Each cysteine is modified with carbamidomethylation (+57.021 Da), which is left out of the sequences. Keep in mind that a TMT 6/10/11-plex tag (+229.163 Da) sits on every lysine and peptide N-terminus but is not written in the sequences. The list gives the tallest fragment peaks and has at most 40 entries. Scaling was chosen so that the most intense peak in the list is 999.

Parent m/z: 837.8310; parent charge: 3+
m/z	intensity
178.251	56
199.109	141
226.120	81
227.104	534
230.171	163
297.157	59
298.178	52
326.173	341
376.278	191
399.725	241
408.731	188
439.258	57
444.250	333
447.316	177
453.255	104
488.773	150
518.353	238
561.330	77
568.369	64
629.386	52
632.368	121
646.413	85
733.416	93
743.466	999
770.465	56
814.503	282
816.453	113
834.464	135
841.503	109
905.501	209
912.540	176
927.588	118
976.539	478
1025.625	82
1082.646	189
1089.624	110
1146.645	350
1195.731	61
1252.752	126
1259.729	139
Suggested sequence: LM[+15.9949]AATTAALGLPEVLAPQAAK
Conf.: 0.99
Competing matches: nothing close
Modified residues: oxidation on M2
Molecular formula: C107[13C]8H197N25[15N]2O32S
Monoisotopic mass: 2510.4548 Da
Cleavages seen: 16 of 20
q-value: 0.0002
Protein: Hydrogenase (NiFe) small subunit HydA (Dhaf_2743, B8FWF7)
Species: Desulfitobacterium hafniense
Neutral mass: 2510.471 Da
Order not fixed by the main ion series: L1-A3, P12-V14
Peak labels:
178.251	56	n/a
199.109	141	internal PE-CO
226.120	81	internal PQ
227.104	534	internal PE
230.171	163	tag ion
297.157	59	internal APQ
298.178	52	n/a
326.173	341	internal PEV
376.278	191	y1
399.725	241	n/a
408.731	188	n/a
439.258	57	internal LPEV
444.250	333	n/a
447.316	177	y2
453.255	104	n/a
488.773	150	n/a
518.353	238	y3
561.330	77	b3
568.369	64	b4-CH4SO
629.386	52	y4-NH3
632.368	121	b4
646.413	85	y4
733.416	93	b5
743.466	999	y5
770.465	56	b6-CH4SO
814.503	282	y6
816.453	113	b6-H2O
834.464	135	b6
841.503	109	b7-CH4SO
905.501	209	b7
912.540	176	b8-CH4SO
927.588	118	y7
976.539	478	b8
1025.625	82	b9-CH4SO
1082.646	189	b10-CH4SO
1089.624	110	b9
1146.645	350	b10
1195.731	61	b11-CH4SO
1252.752	126	y10
1259.729	139	b11

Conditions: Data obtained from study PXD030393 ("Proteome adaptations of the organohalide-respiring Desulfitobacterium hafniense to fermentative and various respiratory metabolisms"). The sample material stems from Desulfitobacterium hafniense DCB-2. The sample: strain: DCB-2; material: cells; extract: OFF-Gel peptide fraction; fraction: 07. Digestion protease: trypsin. Fragmentation was carried out by HCD, with Orbitrap Fusion Lumos as the instrument.